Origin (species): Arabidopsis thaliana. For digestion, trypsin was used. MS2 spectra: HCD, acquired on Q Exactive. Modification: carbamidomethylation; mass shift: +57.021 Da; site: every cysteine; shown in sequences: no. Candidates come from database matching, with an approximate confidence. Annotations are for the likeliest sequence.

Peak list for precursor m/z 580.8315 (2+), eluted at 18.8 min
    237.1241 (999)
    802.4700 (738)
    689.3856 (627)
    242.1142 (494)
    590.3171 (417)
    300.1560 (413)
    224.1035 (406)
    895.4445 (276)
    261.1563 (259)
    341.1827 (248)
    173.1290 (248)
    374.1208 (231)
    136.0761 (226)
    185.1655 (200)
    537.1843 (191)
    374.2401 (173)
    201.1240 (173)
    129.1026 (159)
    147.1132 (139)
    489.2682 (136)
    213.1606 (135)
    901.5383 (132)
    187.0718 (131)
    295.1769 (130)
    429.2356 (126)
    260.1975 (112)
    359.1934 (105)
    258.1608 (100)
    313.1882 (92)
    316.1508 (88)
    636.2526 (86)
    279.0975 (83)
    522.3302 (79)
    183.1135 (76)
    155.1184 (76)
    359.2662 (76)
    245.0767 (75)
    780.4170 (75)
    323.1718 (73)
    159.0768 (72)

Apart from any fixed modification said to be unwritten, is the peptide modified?
No, none to report.

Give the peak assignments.
- y1-H2O, 129.1026
- y1, 147.1132
- b2, 159.0768
- internal TV-CO, 173.1290
- internal TV-H2O, 183.1135
- internal VI-CO, 185.1655
- internal TV, 201.1240
- internal VI, 213.1606
- b3-H2O, 242.1142
- y2, 261.1563
- internal VTD, 316.1508
- b4-H2O, 341.1827
- b4, 359.1934
- y3, 374.2401
- internal IVTD, 429.2356
- y4, 489.2682
- y5, 590.3171
- y6, 689.3856
- y7, 802.4700
- y8, 901.5383

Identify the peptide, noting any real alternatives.
GTTVIVTDLNK
ID confidence: 99%
Probable second peptide in the scan: TYDEEYVLK (2+, m/z 580.28): y2 260.1975, y3 359.2662, y4 522.3302, y6 780.4170, y7 895.4445